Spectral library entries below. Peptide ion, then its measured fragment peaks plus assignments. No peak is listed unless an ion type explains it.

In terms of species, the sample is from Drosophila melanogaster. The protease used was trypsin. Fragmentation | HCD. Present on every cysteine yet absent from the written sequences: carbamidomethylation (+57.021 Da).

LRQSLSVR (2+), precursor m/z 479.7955
101.072   20 [immonium Q]
158.093   26 [y1-NH3]
175.120   100 [y1]
253.167   34 [b2-NH3]
257.162   9 [y2-NH3]
270.194   16 [b2]
274.188   7 [y2]
361.219   7 [y3]
414.740   11 [y7-NH3++]
474.307   7 [y4]
561.338   21 [y5]
598.370   15 [b5]
667.392   7 [b6-H2O]
672.370   12 [y6-NH3]
685.400   26 [b6]
689.396   56 [y6]
756.477   34 [a7]
784.469   31 [b7]
828.471   17 [y7-NH3]
Probability: 99%

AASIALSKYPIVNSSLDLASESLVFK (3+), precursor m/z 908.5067
115.088   13 [a2]
120.082   29 [immonium F]
129.103   54 [y1-H2O]
130.087   16 [y1-NH3]
136.076   34 [immonium Y]
143.082   19 [b2]
147.114   33 [y1]
173.129   25 [int SI-CO]
183.150   19 [int PI-CO]
185.130   11 [int IA]
201.125   23 [int SI]
202.083   17 [int NS]
211.145   18 [int PI]
212.104   29 [b3-H2O]
214.119   18 [int VN]
216.135   16 [int SK]
229.119   11 [int LD]
230.115   35 [b3]
254.151   16 [int ASI-H2O]
272.162   17 [int ASI]
276.172   7 [y2-H2O]
283.141   18 [int VNS-H2O]
294.182   83 [y2]
301.152   14 [int VNS]
310.214   7 [int PIV]
315.204   17 [a4]
316.151   8 [int SLD]
325.189   45 [b4-H2O]
327.204   7 [int IVN]
343.199   30 [b4]
386.242   11 [a5]
393.251   30 [y3]
396.226   32 [b5-H2O]
403.185   10 [int SSLD]
414.237   31 [b5]
417.201   9 [int SESL]
424.259   10 [int PIVN]
501.788   8 [b10++]
506.336   15 [y4]
509.311   20 [b6-H2O]
511.289   7 [int PIVNS]
527.322   14 [b6]
593.369   27 [y5]
596.345   11 [b7-H2O]
722.412   19 [y6]
742.448   14 [b8]
809.446   91 [y7]
880.482   100 [y8]
887.501   13 [b9-H2O]
905.515   66 [b9]
993.564   44 [y9]
1002.568   8 [b10]
1090.582   6 [y10-H2O]
1108.595   82 [y10]
1115.652   40 [b11]
1214.721   30 [b12]
1221.676   32 [y11]
1308.713   21 [y12]
1395.740   14 [y13]
1502.834   8 [b15]
1509.782   16 [y14]
1818.989   8 [y17]
Probability: 99%

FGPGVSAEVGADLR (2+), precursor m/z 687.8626
120.082   21 [immonium F]
158.093   4 [y1-NH3]
175.120   27 [y1]
205.098   3 [b2]
212.104   7 [int GPG]
228.135   12 [int VGA]
254.151   14 [int PGV]
271.177   3 [y2-NH3]
288.204   60 [y2]
311.172   9 [int GPGV]
331.178   8 [a4]
341.184   4 [int PGVS]
359.173   11 [b4]
430.247   27 [a5]
458.241   7 [b5]
531.291   18 [y5]
541.265   3 [int PGVSAE]
585.812   17 [y12++]
630.359   20 [y6]
759.404   19 [y7]
830.441   26 [y8]
899.464   4 [y9-H2O]
917.473   100 [y9]
1016.542   11 [y10]
1073.562   19 [y11]
1170.614   3 [y12]
Probability: 90%

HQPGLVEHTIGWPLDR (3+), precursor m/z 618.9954
101.072   4 [immonium Q]
102.056   6 [immonium E]
110.072   100 [immonium H]
143.119   3 [int GL-CO]
155.082   11 [int PG]
159.092   6 [immonium W]
171.114   3 [int GL]
175.120   39 [y1]
187.145   5 [int TI-CO]
201.124   5 [int VE-CO]
215.140   3 [int TI]
221.104   10 [int HT-H2O]
226.120   3 [int QP]
229.119   4 [int VE]
238.132   3 [a2]
239.115   4 [int HT]
248.115   10 [b2-H2O]
249.099   47 [b2-NH3]
266.126   69 [b2]
268.167   25 [int PGL]
290.148   4 [y2]
367.236   6 [int PGLV]
449.734   4 [b8++]
483.261   4 [y4-NH3]
491.252   4 [b9-H2O++]
496.277   6 [int PGLVE]
500.286   36 [y4]
533.282   3 [b5]
547.795   4 [y9++]
632.357   5 [b6]
633.342   14 [int PGLVEH]
686.363   12 [y5]
743.387   47 [y6]
761.395   8 [b7]
786.421   9 [y14-H2O++]
795.432   20 [y14++]
850.453   3 [y15-H2O++]
856.471   35 [y7]
957.522   36 [y8]
1076.567   7 [y9-H2O]
1094.577   15 [y9]
1205.609   3 [y10-H2O]
1223.622   12 [y10]
Probability: 99%

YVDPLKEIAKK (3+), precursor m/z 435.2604
102.056   12 [immonium E]
129.103   51 [y1-H2O]
130.087   27 [y1-NH3]
136.076   100 [immonium Y]
147.114   46 [y1]
235.145   37 [a2]
263.140   6 [b2]
275.209   4 [y2]
454.802   3 [y8-H2O++]
463.807   16 [y8++]
521.320   7 [y9++]
570.367   3 [y5-H2O]
570.857   4 [y10++]
588.375   9 [y5]
652.405   4 [int PLKEIA]
716.472   11 [y6]
829.554   5 [y7]
Probability: 99%

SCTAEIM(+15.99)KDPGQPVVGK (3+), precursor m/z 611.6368
101.072   7 [immonium Q]
129.103   58 [y1-H2O]
130.087   22 [y1-NH3]
133.044   14 [immonium C(cam)]
147.114   32 [y1]
186.125   11 [y2-H2O]
204.135   54 [y2]
220.076   21 [a2]
248.071   61 [b2]
283.141   11 [int PGQ]
284.126   7 [int TAE-H2O]
296.199   7 [int PVV]
302.136   22 [int TAE]
303.204   34 [y3]
331.109   14 [b3-H2O]
349.119   9 [b3]
415.221   8 [int TAEI]
499.327   84 [y5]
504.250   9 [int IM(+15.99)KD]
684.406   10 [y7]
761.423   13 [y15-CH4SO++]
781.463   100 [y8]
793.419   23 [y15++]
896.487   19 [y9]
1024.587   12 [y10]
1171.615   8 [y11]
Probability: 99%